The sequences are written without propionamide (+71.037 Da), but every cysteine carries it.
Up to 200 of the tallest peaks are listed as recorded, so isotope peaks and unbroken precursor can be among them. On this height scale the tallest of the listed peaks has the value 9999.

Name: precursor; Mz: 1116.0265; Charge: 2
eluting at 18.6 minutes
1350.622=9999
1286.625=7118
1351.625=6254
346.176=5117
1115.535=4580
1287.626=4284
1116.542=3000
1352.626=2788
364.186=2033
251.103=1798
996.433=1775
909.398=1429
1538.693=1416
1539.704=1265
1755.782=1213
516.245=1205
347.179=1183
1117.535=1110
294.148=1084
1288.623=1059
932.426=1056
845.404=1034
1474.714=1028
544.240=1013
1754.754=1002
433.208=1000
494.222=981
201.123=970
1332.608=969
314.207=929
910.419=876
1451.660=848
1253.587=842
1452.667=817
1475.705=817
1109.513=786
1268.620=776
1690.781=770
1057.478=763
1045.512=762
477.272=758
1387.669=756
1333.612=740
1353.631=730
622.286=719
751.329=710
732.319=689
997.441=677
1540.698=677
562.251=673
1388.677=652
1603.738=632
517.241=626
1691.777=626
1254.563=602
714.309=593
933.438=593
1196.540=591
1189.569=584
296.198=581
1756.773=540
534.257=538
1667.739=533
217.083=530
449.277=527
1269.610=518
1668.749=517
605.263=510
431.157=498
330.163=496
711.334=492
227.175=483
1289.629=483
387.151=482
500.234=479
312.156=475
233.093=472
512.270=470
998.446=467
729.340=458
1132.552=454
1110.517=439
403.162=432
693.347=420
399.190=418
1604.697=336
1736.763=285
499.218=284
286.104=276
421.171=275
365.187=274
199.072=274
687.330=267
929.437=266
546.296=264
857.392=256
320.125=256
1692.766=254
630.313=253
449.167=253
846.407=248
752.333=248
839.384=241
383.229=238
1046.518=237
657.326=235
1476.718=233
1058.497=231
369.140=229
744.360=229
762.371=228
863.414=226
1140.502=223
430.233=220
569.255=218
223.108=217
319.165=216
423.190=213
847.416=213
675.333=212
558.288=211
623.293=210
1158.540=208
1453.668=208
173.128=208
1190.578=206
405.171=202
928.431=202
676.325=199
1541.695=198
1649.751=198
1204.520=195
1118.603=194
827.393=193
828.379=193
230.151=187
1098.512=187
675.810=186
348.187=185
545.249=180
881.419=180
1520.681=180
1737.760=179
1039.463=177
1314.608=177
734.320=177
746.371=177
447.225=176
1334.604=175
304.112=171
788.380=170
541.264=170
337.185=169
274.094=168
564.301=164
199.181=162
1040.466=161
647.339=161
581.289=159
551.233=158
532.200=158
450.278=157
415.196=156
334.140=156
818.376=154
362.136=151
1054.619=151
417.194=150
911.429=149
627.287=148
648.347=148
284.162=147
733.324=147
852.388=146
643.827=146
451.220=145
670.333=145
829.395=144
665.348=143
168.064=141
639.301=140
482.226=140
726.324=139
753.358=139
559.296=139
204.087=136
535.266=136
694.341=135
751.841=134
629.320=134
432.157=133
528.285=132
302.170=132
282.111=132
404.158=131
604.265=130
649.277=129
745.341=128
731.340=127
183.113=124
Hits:
1. YSILSESTPGSLSGTEQAEM[Oxidation]K (confidence 0.99)
PTMs: oxidation on M20 | Molecular formula: C93H151N23O38S | Theoretical neutral mass: 2230.0311 Da | Error: +3.3 ppm | Bond coverage: 18 of 20 | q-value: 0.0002 | Protein: Ankyrin-1 (ANK1, P16157) | Organism: Homo sapiens
Interpreted peaks: SI-28 internal at 173.128; SI-18 internal at 183.113; SE-18 internal at 199.072; IL-28 internal at 199.181; SI internal at 201.123; SE internal at 217.083; a2 at 223.108; IL internal at 227.175; y2-64 at 230.151; b2-18 at 233.093; b2 at 251.103; SES-18 internal at 286.104; y2 at 294.148; SIL-18 internal at 296.198; SES internal at 304.112; LSE-18 internal at 312.156; SIL internal at 314.207; LSE internal at 330.163; b3-18 at 346.176; b3-18 iso1 at 347.179; b3 at 364.186; b3 iso1 at 365.187; LSES internal at 417.194; y3 at 423.190; a4 at 449.277; a4 iso1 at 450.278; b4 at 477.272; y4 at 494.222; b5-18 at 546.296; y5-64 at 558.288; y5-64 iso1 at 559.296; b5 at 564.301; y5-17 at 605.263; y5 at 622.286; y5 iso1 at 623.293; y12^2 at 627.287; a6 at 665.348; b6-18 at 675.333; y13^2 at 675.810; y6-64 at 687.330; b6 at 693.347; y6 at 751.329; y6 iso1 at 752.333; b7-18 at 762.371; y7-64 at 788.380; y8-64 at 845.404; y8-64 iso1 at 846.407; y8-64 iso2 at 847.416; y7 at 852.388; b8-18 at 863.414; b8 at 881.419; y8 at 909.398; y9-64 at 932.426; y9 at 996.433; y9 iso1 at 997.441; y9 iso2 at 998.446; y10-64 at 1045.512; y10-64 iso1 at 1046.518; y10 at 1109.513; y10 iso1 at 1110.517; y11-64 at 1132.552; y12-64 at 1189.569; y12-64 iso1 at 1190.578; y11 at 1196.540; y13-64 at 1286.625; y13-64 iso1 at 1287.626; y13-64 iso2 at 1288.623; y13-64 iso3 at 1289.629; y13-18 at 1332.608; y13-18 iso1 at 1333.612; y13-18 iso2 at 1334.604; y13 at 1350.622; y13 iso1 at 1351.625; y13 iso2 at 1352.626; y13 iso3 at 1353.631; y14-64 at 1387.669; y14-64 iso1 at 1388.677; y14 at 1451.660; y14 iso1 at 1452.667; y14 iso2 at 1453.668; y15-18 at 1520.681; y15 at 1538.693; y15 iso1 at 1539.704; y15 iso2 at 1540.698; y15 iso3 at 1541.695; y16-64 at 1603.738; y16-18 at 1649.751; y16 at 1667.739; y16 iso1 at 1668.749; y17-64 at 1690.781; y17-64 iso1 at 1691.777; y17-18 at 1736.763; y17-18 iso1 at 1737.760; y17 at 1754.754

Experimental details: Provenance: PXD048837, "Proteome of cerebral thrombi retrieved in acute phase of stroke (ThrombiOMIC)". The sample comes from Homo sapiens. The sample: material: cerebral thrombus; clinical group: acute ischemic stroke with large vessel occlusion; treatment: mechanical thrombectomy; extract: gel portion 130-40 kDa, in-gel tryptic digest. Proteolysis was carried out with trypsin. These are HCD spectra acquired on Q Exactive.